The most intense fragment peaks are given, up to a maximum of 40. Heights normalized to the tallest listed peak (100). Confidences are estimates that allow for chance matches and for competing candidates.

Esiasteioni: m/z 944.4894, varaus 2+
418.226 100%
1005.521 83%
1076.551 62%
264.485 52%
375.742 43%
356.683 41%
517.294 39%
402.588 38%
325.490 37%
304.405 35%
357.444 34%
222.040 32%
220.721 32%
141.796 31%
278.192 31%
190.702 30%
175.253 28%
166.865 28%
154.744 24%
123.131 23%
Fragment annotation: y4 (418.226) | y5 (517.294) | y9 (1005.521) | y10 (1076.551)
Sequence: GGVVAADELAPYLDVPSSK 60%
Neutral mass: 1886.964 Da

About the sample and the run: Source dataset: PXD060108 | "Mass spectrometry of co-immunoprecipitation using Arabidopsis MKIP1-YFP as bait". Organism(s): Arabidopsis thaliana. Sample details: strain: Col-0; extract: anti-YFP co-immunoprecipitate. The enzyme used for digestion was trypsin. Instrument of acquisition: Q Exactive. Multiply charged fragments may be listed at their singly charged m/z, since the data were charge-deconvoluted.